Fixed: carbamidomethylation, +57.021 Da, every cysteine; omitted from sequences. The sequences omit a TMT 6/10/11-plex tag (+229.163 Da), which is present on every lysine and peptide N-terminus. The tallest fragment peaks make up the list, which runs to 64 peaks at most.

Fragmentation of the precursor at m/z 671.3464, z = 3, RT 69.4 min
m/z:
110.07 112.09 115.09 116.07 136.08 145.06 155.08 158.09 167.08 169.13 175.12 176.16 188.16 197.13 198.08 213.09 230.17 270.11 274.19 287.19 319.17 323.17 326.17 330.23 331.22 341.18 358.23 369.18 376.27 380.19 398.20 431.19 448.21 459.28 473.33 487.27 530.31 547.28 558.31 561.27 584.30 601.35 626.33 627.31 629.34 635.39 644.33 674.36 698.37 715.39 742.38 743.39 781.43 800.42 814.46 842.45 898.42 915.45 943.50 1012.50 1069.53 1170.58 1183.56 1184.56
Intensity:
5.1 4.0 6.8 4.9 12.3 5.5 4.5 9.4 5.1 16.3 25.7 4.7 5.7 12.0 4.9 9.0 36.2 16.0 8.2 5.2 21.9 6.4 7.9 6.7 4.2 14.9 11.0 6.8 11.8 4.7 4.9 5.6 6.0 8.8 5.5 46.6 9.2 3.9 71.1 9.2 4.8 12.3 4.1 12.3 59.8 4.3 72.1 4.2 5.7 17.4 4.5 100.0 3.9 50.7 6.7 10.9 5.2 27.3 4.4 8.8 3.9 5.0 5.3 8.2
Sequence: GAEAANVTGPDGVPVEGSR (confident)
Modified residues: only the fixed ones; Elemental formula: C81[13C]4H139N24[15N]O31; Calculated mass: 2011.0173 Da; Mass error: +0.0 ppm; Bonds covered: 16 of 18; Species: Homo sapiens; Observed mass: 2011.017 Da; Order not fixed by the main ion series: G12-V13, G17-S18
Identified fragments:
175.12  y1
319.17  y3
448.21  y4
547.28  y5
644.33  y6
800.42  y8
915.45  y9
1012.50  y10
1069.53  y11
1170.58  y12
287.19  b1
358.23  b2
487.27  b3
558.31  b4
629.34  b5
743.39  b6
842.45  b7
943.50  b8
158.09  y1-NH3
431.19  y4-NH3
626.33  y6-H2O
627.31  y6-NH3
898.42  y9-NH3
330.23  a2
459.28  a3
530.31  a4
601.35  a5
715.39  a6
814.46  a7
145.06  internal GS
155.08  internal GP
169.13  internal VP-CO
197.13  internal VP
213.09  internal PD
270.11  internal GPD
326.17  internal PVE
369.18  internal PDGV
112.09  R-NH3 immonium
230.17  cleaved tag

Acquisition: This one is from Homo sapiens. Sample conditions: strain: KKU-213; material: biliary tract cancer cells; extract: whole proteome. Proteins were subjected to digestion with trypsin. The peptides were measured on Q Exactive.